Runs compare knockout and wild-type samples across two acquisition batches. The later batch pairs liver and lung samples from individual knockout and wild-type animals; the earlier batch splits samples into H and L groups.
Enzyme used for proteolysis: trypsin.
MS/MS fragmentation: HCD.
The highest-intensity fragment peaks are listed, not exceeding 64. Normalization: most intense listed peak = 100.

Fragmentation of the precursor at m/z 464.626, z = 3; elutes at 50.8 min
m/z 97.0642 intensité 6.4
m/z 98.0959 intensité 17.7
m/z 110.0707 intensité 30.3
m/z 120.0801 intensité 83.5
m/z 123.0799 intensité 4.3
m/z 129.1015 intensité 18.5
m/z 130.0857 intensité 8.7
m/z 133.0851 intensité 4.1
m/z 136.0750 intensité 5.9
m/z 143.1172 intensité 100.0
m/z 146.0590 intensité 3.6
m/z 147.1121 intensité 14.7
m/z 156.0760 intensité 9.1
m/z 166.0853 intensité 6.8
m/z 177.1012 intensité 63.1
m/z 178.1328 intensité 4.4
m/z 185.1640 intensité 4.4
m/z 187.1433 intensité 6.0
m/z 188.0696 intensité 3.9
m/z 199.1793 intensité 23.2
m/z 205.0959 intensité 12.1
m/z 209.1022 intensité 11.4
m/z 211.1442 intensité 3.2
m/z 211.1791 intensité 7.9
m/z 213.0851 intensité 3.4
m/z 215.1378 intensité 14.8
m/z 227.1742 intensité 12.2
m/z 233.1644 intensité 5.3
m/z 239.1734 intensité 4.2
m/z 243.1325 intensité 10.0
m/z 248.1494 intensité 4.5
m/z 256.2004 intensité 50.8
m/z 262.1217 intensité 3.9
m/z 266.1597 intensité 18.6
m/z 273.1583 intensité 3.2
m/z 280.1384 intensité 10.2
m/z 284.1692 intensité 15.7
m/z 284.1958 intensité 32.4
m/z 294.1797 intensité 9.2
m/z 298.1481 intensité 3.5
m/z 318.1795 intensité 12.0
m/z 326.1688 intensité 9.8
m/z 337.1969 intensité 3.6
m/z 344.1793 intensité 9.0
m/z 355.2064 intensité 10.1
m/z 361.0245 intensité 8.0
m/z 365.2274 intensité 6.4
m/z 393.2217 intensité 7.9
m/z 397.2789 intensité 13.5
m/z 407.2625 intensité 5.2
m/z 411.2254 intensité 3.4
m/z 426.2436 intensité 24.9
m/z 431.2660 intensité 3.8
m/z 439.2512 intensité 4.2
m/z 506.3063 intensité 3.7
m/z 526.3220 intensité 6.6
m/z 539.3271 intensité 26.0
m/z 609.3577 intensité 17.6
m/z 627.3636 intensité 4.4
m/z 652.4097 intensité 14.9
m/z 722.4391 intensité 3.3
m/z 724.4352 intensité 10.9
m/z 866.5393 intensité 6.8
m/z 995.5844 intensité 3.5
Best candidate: (cam)-ILLETLLLAAHK - 0.75
Peak identities:
a1	143.1172
a2	256.2004
b2	284.1958
immonium H	110.0707
y5	539.3271
y4	426.2436
internal LL-CO	199.1793
y2-H2O	266.1597
y1-H2O	129.1015
b5-H2O	609.3577
y2	284.1692
y6	652.4097
internal TL	215.1378
y1	147.1121
b3	397.2789
internal LL	227.1742
internal AH	209.1022
internal AAH	280.1384
y3	355.2064
internal LE	243.1325
internal LET-H2O	326.1688
internal LET	344.1793
y1-NH3	130.0857
internal LAAH	393.2217
y8	866.5393
b4	526.3220
internal TL-CO	187.1433
b5	627.3636
y3-H2O	337.1969
y9	995.5844
b6-H2O	722.4391